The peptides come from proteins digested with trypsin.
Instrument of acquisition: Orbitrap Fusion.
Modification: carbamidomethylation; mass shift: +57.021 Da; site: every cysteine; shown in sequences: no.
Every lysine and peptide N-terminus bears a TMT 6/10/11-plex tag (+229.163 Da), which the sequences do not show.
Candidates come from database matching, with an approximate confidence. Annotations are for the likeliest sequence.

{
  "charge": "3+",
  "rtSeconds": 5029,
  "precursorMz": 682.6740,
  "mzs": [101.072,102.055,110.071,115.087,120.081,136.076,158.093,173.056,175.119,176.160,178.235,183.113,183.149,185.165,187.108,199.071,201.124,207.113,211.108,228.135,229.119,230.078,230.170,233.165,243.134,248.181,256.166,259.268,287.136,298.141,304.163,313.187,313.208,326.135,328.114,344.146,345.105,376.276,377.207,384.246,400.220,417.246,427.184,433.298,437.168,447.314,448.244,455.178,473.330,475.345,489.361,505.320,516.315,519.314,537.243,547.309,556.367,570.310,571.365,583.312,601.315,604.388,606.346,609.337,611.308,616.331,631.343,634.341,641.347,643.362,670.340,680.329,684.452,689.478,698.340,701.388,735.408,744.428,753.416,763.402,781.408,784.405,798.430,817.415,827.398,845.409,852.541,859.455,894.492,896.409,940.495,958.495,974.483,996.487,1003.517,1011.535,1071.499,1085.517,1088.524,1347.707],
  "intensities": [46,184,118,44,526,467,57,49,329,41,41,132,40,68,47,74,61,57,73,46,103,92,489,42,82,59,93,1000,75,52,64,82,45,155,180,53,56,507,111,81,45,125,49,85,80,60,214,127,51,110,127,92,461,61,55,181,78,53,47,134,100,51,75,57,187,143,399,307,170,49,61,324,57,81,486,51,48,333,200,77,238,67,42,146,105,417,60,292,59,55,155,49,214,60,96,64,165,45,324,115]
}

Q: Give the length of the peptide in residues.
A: 15 residues.

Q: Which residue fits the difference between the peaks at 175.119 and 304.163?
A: Peak-to-peak difference 129.044; matches glutamate (E), residue mass 129.043.

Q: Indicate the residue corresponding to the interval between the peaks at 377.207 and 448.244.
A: The peaks are 71.037 apart, matching alanine (A) with residue mass 71.037.

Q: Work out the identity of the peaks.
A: 175.119: y1 +R, 304.163: y2 +E, 417.246: y3 +I, 516.315: y4 +V, 631.343: y5 +D, 744.428: y6 +I, 859.455: y7 +D, 974.483: y8 +D, 1088.524: y9 +N, 377.207: b1 +M[Oxidation], 448.244: b2 +A, 611.308: b3 +Y, 698.340: b4 +S, 845.409: b5 +F, 958.495: b6 +L, 158.093: y1-NH3, 287.136: y2-NH3, 400.220: y3-NH3, 1071.499: y9-NH3, 384.246: b2-CH4SO, 547.309: b3-CH4SO, 634.341: b4-CH4SO, 680.329: b4-H2O, 781.408: b5-CH4SO, 827.398: b5-H2O, 894.492: b6-CH4SO, 583.312: a3, 817.415: a5, 201.124: DI-CO internal, 228.135: LN internal, 229.119: DI internal, 230.078: ND internal, 243.134: IE internal, 344.146: DDI internal, 345.105: NDD internal, 102.055: imm(E), 120.081: imm(F), 136.076: imm(Y), 230.170: tag ion

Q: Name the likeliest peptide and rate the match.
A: M[Oxidation]AYSFLNDDIDVIER (almost certain, 99%)

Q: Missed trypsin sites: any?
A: It has none.

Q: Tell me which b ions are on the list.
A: b1, b2, b3, b4, b5 and b6.

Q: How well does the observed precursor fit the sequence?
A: Error +1.1 ppm vs. calculated m/z 682.6732.

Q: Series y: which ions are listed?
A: y1, y2, y3, y4, y5, y6, y7, y8 and y9.